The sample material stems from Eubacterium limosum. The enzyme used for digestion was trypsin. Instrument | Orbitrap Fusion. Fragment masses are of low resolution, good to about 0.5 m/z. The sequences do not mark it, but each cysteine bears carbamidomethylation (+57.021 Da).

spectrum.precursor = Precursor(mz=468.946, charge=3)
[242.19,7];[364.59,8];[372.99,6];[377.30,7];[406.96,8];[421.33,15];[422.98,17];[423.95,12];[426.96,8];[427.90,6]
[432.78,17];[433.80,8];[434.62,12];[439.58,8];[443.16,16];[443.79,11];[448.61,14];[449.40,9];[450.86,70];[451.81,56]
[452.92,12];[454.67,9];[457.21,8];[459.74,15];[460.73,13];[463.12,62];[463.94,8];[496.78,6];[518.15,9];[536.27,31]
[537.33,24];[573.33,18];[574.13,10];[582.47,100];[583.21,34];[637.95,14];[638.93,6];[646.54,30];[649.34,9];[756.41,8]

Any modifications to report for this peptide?
No, none to report.

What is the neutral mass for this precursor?
From (m/z − 1.00728) × 3 we get 1403.816 Da.

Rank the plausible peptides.
LKEVANTIFNKK - very strong

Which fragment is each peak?
536.27 y4, 649.34 y5, 432.78 y7^2, 518.15 y9^2, 582.47 y10^2, 646.54 y11^2, 242.19 b2, 756.41 b7, 463.12 precursor-18^3

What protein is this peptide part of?
Peptidase M16 (B2M23_10215, A0AAC9W358), residues 734 to 745; number of other genes with the same peptide: 2.